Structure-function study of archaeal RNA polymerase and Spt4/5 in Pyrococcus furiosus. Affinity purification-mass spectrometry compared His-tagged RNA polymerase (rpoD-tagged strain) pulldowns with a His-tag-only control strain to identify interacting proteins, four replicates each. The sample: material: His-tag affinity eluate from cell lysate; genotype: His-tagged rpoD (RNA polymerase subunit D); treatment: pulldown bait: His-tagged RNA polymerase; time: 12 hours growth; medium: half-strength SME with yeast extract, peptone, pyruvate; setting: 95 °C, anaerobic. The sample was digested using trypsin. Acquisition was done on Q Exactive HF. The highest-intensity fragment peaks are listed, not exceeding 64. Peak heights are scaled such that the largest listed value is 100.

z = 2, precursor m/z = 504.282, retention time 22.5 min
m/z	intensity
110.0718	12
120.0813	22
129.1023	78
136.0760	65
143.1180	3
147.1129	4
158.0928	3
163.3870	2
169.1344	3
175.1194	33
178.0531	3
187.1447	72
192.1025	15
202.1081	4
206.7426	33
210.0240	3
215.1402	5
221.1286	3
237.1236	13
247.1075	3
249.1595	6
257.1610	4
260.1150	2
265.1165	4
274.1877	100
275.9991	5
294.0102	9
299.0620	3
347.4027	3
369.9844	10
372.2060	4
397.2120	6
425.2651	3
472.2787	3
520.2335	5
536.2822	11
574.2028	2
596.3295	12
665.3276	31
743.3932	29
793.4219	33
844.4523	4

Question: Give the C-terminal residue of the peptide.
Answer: Residue: arginine (R).

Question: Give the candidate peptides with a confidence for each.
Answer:
  TLKEFDVR | 99%

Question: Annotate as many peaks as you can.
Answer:
immonium F	120.0813
y(1)-NH3	158.0928
y(1)	175.1194
a(2)	187.1447
b(2)	215.1402
y(2)-NH3	257.1610
y(2)	274.1877
y(6)++	397.2120
b(4)	472.2787
y(4)	536.2822
y(5)	665.3276
y(6)	793.4219

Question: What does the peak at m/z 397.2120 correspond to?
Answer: The peak at m/z 397.2120 comes from y(6)++, that is, the last 6 residues (KEFDVR), charge 2+.

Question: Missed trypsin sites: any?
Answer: The peptide has 1, after K3.